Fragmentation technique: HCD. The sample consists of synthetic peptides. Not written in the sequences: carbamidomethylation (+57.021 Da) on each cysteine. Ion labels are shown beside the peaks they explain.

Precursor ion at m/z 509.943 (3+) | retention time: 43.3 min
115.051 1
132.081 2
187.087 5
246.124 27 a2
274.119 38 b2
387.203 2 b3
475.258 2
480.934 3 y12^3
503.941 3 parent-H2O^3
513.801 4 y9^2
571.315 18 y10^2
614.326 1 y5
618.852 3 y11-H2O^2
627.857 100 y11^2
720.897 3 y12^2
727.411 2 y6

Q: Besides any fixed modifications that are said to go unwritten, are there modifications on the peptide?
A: Modifications to report: none.

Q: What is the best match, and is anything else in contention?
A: SWLDSLVLDSHKK (99%)